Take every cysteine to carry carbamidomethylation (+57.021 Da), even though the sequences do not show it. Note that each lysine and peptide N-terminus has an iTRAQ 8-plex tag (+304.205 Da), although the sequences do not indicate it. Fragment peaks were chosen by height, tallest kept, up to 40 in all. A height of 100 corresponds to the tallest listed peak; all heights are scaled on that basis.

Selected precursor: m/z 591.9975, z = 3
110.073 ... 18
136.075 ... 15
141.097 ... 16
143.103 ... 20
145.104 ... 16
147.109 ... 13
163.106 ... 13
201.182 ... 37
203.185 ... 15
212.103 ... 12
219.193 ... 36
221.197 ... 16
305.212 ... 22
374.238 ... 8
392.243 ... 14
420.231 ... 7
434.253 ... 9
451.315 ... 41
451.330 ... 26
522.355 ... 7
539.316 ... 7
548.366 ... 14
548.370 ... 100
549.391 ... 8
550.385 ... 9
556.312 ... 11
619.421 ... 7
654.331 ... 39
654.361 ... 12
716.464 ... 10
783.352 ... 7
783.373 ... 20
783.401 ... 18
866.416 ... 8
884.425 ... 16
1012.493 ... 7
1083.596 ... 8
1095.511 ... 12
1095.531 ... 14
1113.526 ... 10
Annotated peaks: 305.21 tag ion, 392.24 b(1), 451.32 y(1), 539.32 b(2), 548.37 y(2), 654.33 b(3), 783.37 b(4), 866.42 b(5)-H2O, 884.43 b(5), 1012.49 b(6), 1095.53 b(7)-H2O, 1113.53 b(7)
Call: SFDETQTLPK
Certainty: very strong
Could also be: none found
Mods: only the fixed ones | Monoisotopic mass: 1772.9770 Da | Error: -3.6 ppm | Cleavages seen: 9 of 9 | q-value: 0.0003 | Source protein: Synaptotagmin (Ahy_A03g016421, A0A445E374) | Position in protein: 399-408 | Neutral mass: 1772.971 Da | Order taken from the database: none

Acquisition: The sample is from Arachis hypogaea. Recorded for this sample: run type: fraction series; material: shell; extract: high-pH reversed-phase peptide fraction; itraq channels: mixed treatment conditions. The digesting enzyme was trypsin. Which instrument? TripleTOF 5600.